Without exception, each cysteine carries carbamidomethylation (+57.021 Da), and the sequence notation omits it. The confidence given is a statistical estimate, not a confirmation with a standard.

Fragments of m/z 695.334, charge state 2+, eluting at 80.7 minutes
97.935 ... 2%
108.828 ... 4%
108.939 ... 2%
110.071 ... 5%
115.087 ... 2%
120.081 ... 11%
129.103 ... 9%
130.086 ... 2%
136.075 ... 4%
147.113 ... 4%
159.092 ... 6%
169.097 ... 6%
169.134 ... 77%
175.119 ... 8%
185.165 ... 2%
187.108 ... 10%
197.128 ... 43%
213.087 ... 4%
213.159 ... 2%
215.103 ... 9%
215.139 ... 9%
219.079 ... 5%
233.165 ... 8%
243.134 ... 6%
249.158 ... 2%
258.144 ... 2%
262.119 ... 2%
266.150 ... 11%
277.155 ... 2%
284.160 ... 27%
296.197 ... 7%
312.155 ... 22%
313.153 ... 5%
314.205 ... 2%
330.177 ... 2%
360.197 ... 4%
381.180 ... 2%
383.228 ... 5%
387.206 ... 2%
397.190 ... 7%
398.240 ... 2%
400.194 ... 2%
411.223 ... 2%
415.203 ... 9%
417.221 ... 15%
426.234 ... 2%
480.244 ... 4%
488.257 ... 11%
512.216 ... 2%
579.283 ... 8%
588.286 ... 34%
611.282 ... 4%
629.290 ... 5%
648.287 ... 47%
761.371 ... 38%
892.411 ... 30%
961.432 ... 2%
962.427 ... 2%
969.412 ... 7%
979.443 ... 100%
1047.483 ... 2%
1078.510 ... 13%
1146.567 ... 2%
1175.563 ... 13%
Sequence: VDPVSMICAGGQR, very high
Modifications: only the fixed ones
Matched intensity: 79%
Protein: Peptidase S1 domain-containing protein (NEMVEDRAFT_v1g26281, A7S377)
Protein positions: 146-158
Species: Nematostella vectensis
Observed mass: 1388.653 Da
Residues whose order the peaks leave open: V1-D2, G11-Q12
Explained peaks: 175.119: y1 | 360.197: y3 | 417.221: y4 | 488.257: y5 | 648.287: y6 | 761.371: y7 | 892.411: y8 | 979.443: y9 | 1078.510: y10 | 1175.563: y11 | 588.286: y11^2 | 215.103: b2 | 312.155: b3 | 411.223: b4 | 629.290: b6 | 400.194: y4-17 | 961.432: y9-18 | 579.283: y11-18^2 | 480.244: b5-18 | 611.282: b6-18 | 187.108: a2 | 284.160: a3 | 383.228: a4 | 169.134: int(PV-28) | 197.128: int(PV) | 213.087: int(DP) | 219.079: int(SM) | 415.203: int(PVSM)

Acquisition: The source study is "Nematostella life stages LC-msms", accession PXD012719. The origin of the sample is Nematostella vectensis. For digestion, trypsin was used. Instrument used: Q Exactive. Fragmentation used: HCD.